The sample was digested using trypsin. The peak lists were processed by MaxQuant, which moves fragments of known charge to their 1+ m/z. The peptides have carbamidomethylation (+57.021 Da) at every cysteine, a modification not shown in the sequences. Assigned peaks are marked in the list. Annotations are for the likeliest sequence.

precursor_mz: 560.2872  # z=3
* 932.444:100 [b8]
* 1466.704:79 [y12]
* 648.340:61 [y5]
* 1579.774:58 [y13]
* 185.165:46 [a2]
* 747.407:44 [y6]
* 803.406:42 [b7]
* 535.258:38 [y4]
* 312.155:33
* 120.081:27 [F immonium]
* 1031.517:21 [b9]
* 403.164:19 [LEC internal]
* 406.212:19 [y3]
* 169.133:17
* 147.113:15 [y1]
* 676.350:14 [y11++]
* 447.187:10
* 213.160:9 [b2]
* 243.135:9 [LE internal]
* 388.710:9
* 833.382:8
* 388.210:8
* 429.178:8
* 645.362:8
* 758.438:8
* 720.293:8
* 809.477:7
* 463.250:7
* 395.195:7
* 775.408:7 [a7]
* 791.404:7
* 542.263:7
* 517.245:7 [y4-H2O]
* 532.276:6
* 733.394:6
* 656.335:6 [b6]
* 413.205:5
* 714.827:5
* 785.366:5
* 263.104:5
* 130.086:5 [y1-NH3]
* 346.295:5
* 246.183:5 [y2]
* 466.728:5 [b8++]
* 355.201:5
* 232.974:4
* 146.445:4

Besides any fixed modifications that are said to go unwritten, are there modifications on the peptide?
None.

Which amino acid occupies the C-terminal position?
Lysine, symbol K.

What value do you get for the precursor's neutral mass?
Result 1677.840 Da; calc: (m/z − 1.00728) × 3.

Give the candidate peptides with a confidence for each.
  VLDRDGFEVLECVK (confidence 99%)

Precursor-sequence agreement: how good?
The calculated m/z comes out at 560.2871, for an error of +0.1 ppm.

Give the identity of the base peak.
Identity of m/z 932.444: b8 - the first 8 residues (VLDRDGFE), charge 1+.

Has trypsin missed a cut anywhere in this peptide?
Count: 1. Location: after R4.

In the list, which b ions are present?
b2, b6, b7, b8 and b9.